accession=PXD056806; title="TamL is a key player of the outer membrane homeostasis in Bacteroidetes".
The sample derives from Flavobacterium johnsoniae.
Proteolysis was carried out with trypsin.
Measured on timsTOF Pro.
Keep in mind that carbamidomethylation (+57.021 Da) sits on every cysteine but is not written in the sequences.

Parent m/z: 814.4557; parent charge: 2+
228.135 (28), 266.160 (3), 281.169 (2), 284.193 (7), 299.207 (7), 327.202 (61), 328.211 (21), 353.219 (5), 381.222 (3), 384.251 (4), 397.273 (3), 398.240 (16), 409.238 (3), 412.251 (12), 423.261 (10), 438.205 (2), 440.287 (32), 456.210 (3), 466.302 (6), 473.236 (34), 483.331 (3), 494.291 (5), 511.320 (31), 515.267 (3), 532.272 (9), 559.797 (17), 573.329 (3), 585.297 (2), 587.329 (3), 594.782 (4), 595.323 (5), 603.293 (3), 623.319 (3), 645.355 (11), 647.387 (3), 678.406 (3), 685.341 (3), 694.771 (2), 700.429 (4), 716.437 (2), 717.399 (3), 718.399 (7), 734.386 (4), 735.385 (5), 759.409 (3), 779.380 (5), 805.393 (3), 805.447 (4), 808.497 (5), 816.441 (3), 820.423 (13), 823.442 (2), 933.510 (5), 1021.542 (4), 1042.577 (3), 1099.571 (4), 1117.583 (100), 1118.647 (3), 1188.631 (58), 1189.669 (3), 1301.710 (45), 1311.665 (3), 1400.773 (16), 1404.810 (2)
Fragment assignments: 473.236 -> y4, 820.423 -> y7 +SFL, 933.510 -> y8 +L, 1117.583 -> y10 +PS, 1188.631 -> y11 +A, 1301.710 -> y12 +I, 1400.773 -> y13 +V, 228.135 -> b2 +NI, 327.202 -> b3 +V, 440.287 -> b4 +I, 511.320 -> b5 +A, 808.497 -> b8 +PSL, 1042.577 -> b10 +SF, 456.210 -> y4-NH3, 1099.571 -> y10-H2O, 423.261 -> b4-NH3, 494.291 -> b5-NH3, 299.207 -> a3, 483.331 -> a5, 805.447 -> parent-H2O^2
Leading candidate: NIVIAPSLSFLPNDK
ID confidence: 0.99
Molecular formula: C75H122N18O22
Precursor mass error: -0.8 ppm
Matched intensity: 68%
Backbone bonds with an ion: 8 of 14
Precursor neutral mass: 1626.897 Da
Residues the ladder does not order: N1-I2, P6-S7, S9-F10, P12-K15